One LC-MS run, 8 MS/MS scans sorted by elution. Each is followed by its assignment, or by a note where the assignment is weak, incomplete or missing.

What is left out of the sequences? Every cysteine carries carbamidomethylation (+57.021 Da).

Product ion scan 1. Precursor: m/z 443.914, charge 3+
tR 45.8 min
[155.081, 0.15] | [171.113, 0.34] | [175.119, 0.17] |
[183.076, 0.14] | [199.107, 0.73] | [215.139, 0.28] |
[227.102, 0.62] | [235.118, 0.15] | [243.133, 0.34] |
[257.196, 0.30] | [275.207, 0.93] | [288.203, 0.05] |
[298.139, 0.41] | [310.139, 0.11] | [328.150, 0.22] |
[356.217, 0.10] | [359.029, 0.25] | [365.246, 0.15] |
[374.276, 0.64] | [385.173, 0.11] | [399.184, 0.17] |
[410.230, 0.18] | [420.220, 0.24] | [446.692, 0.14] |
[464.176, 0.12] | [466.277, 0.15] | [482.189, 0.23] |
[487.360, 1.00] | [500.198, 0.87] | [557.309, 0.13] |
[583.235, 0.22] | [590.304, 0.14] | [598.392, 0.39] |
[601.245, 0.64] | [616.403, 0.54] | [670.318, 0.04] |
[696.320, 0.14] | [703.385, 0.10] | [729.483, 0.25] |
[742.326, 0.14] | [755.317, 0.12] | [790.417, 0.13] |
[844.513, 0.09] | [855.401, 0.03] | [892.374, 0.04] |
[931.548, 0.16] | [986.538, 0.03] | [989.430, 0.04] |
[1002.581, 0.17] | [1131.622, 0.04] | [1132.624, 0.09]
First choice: TPEASDLELVKK
Confidence: 99%
Peak assignments: {"275.207": "y2", "374.276": "y3", "487.360": "y4", "616.403": "y5", "729.483": "y6", "365.246": "y6++", "844.513": "y7", "931.548": "y8", "466.277": "y8++", "1002.581": "y9", "1131.622": "y10", "410.230": "y11+++", "199.107": "b2", "328.150": "b3", "399.184": "b4", "601.245": "b6", "257.196": "y2-H2O", "598.392": "y5-H2O", "557.309": "y10-H2O++", "310.139": "b3-H2O", "583.235": "b6-H2O", "696.320": "b7-H2O", "171.113": "a2", "215.139": "internal LE-CO", "227.102": "internal PE", "243.133": "internal LE", "298.139": "internal PEA", "356.217": "internal LEL", "385.173": "internal PEAS", "500.198": "internal PEASD"}

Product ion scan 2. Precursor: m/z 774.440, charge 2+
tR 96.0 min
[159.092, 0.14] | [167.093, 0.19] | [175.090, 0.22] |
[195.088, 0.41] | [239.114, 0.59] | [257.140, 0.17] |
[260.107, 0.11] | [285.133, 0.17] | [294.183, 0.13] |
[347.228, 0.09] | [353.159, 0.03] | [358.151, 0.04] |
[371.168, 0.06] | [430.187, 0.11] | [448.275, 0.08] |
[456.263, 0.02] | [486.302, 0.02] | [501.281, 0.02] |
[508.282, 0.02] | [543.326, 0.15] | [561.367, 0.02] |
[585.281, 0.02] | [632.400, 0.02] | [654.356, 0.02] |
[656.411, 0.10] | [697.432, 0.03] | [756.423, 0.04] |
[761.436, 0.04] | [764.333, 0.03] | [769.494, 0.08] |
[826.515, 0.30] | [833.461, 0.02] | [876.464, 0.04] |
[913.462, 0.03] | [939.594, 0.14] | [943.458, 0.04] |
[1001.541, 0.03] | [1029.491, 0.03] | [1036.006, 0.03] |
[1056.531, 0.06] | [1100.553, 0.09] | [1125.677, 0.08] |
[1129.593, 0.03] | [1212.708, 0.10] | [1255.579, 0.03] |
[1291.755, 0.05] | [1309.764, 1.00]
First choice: THPSWLGLLGPTIR
Confidence: 99%
Peak assignments: {"486.302": "y4", "543.326": "y5", "656.411": "y6", "769.494": "y7", "826.515": "y8", "939.594": "y9", "1125.677": "y10", "1212.708": "y11", "1309.764": "y12", "239.114": "b2", "1291.755": "y12-H2O", "353.159": "internal PSW-H2O", "371.168": "internal PSW", "159.092": "immonium W"}

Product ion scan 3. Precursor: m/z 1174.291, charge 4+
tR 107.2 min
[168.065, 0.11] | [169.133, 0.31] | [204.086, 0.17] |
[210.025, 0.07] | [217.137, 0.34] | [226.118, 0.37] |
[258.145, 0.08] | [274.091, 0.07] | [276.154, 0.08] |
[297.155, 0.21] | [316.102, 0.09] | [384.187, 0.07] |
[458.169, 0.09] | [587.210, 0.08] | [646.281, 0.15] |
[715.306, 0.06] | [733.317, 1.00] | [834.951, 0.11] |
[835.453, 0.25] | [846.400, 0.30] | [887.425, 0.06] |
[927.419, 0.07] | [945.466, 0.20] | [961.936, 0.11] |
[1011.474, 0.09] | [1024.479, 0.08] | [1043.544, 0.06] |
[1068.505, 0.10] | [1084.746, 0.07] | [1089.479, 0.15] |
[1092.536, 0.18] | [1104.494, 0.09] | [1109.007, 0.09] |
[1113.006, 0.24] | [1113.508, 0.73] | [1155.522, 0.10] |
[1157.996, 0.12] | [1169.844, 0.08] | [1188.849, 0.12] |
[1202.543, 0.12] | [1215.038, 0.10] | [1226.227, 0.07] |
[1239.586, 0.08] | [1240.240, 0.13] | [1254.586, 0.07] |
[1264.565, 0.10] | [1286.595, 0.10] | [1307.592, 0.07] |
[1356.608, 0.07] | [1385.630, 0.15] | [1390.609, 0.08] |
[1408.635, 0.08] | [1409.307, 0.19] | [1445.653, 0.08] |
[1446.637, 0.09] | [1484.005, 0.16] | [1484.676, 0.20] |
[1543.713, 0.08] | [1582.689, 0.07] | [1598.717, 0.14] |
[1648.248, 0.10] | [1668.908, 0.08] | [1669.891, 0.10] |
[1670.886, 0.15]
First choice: IMPQASFDQLHMVSETVHDVLHACCKDEQGHFVLPCAEEK selected as M+1
Confidence: 90%
Peak assignments: {"276.154": "y2", "733.317": "y6", "846.400": "y7", "945.466": "y8", "1092.536": "y9", "1543.713": "y13", "1089.479": "y18++", "1157.996": "y19++", "1408.635": "y36+++", "1113.006": "y38++++", "1155.522": "b30+++", "258.145": "y2-H2O", "715.306": "y6-H2O", "1445.653": "b25-NH3++", "217.137": "a2", "297.155": "internal PQA", "384.187": "internal PQAS", "458.169": "internal PCAE", "587.210": "internal PCAEE", "646.281": "internal PQASFD"}

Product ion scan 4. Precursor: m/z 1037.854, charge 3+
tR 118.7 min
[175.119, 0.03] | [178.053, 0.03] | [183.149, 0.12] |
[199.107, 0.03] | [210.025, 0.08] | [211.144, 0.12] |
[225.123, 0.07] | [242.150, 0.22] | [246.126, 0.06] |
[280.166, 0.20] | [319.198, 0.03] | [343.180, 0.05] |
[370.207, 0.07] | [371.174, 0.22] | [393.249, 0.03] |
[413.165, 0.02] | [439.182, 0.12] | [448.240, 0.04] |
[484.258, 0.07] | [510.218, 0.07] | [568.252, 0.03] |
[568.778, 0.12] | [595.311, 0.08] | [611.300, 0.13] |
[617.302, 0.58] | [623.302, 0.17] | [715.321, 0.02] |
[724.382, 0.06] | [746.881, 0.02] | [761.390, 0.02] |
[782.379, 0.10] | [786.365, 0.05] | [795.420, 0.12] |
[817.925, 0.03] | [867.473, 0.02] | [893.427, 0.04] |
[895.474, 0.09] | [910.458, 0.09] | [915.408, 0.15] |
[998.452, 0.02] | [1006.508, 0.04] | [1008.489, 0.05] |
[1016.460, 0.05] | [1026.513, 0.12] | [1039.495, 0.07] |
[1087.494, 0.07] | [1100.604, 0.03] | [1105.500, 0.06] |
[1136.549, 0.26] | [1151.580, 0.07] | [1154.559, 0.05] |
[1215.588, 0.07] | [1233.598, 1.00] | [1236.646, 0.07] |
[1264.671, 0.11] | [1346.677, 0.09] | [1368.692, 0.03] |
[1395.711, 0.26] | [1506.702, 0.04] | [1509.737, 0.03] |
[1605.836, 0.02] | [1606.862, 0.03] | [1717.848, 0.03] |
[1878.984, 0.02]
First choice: LQQPLTFHADIMPLCLPPEDAIYETAK
Confidence: 99%
Peak assignments: {"319.198": "y3", "448.240": "y4", "611.300": "y5", "724.382": "y6", "795.420": "y7", "910.458": "y8", "1039.495": "y9", "1136.549": "y10", "568.778": "y10++", "1233.598": "y11", "617.302": "y11++", "1346.677": "y12", "1506.702": "y13", "242.150": "b2", "370.207": "b3", "1151.580": "b10", "1264.671": "b11", "1395.711": "b12", "746.881": "b13++", "1605.836": "b14", "1878.984": "b16", "893.427": "y8-NH3", "1215.588": "y11-H2O", "225.123": "b2-NH3", "183.149": "internal PL-CO", "211.144": "internal PL", "371.174": "internal PLC", "413.165": "internal PEDA", "439.182": "internal PPED", "484.258": "internal PLCL", "510.218": "internal PPEDA", "623.302": "internal PPEDAI"}

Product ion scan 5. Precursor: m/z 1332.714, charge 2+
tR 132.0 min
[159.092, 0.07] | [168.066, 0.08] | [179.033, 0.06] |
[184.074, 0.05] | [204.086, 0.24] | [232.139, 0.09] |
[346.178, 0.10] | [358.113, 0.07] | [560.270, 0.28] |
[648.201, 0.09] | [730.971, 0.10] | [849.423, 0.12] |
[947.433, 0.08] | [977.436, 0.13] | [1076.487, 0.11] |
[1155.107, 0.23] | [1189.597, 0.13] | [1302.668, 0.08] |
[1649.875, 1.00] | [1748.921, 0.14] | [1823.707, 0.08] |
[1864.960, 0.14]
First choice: DKLPTFVDVPHLLLVAEMEGVEGR
Confidence: 90%
Peak assignments: {"232.139": "y2", "977.436": "y9", "1076.487": "y10", "1189.597": "y11", "1302.668": "y12", "1649.875": "y15", "1748.921": "y16", "346.178": "internal PTF", "560.270": "internal PTFVD"}

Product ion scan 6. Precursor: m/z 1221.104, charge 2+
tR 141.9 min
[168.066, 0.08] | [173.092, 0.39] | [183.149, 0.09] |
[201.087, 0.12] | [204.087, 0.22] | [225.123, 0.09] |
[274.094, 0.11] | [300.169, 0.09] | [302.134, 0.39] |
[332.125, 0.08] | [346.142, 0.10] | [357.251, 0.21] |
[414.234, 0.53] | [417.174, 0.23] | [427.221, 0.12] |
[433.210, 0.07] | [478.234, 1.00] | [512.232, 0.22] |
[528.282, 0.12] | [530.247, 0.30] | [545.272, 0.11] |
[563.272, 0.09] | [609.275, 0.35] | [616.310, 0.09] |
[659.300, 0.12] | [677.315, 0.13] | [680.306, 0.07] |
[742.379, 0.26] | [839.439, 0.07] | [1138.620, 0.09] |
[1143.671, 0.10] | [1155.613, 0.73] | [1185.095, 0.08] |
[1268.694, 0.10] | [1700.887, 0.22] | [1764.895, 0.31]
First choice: TAELDFPSFTIPLTDLAMPSM[Oxidation]K
Confidence: 90%
Peak assignments: {"478.234": "y4", "609.275": "y5", "680.306": "y6", "1764.895": "y16", "173.092": "b2", "302.134": "b3", "530.247": "b5", "677.315": "b6", "414.234": "y4-CH4SO", "545.272": "y5-CH4SO", "616.310": "y6-CH4SO", "1155.613": "y11-CH4SO", "1268.694": "y12-CH4SO", "1700.887": "y16-CH4SO", "512.232": "b5-H2O", "659.300": "b6-H2O", "201.087": "internal AE", "427.221": "internal PLTD", "433.210": "internal PSFT"}

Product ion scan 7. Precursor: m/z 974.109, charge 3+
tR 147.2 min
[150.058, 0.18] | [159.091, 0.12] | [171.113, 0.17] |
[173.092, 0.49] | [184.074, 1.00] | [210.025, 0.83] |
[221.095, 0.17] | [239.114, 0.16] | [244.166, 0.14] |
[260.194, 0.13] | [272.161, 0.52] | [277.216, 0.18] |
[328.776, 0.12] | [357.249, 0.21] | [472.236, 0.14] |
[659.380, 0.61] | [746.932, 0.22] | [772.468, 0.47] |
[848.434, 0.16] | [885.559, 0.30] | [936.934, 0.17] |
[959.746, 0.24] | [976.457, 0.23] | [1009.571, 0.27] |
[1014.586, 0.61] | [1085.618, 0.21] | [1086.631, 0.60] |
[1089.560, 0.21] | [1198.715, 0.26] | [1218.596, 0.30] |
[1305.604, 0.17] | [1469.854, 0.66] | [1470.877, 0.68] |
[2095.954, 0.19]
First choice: GALTWHFYLESIGTMTNLNCAMTSAM
Confidence: 60%
Peak assignments: {"150.058": "y1", "221.095": "y2", "976.457": "b8", "1089.560": "b9", "1218.596": "b10", "1305.604": "b11", "159.091": "immonium W"}

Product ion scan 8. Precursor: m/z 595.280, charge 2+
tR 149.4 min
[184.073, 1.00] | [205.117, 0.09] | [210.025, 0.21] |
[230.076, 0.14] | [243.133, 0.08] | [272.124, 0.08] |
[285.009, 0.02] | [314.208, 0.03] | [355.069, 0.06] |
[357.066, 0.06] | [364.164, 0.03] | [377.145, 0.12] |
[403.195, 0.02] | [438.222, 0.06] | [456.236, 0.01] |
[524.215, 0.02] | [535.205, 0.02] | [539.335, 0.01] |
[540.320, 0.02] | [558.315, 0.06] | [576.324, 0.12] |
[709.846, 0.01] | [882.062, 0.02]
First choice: NDFFSLFNSV
Confidence: 90%
Peak assignments: {"205.117": "y2", "230.076": "b2", "377.145": "b3", "524.215": "b4"}

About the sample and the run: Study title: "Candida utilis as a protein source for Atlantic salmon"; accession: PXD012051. Sample source (organism): Salmo salar. Recorded for this sample: material: blood plasma. Enzymatic digestion was performed using trypsin. Acquisition instrument: Q Exactive.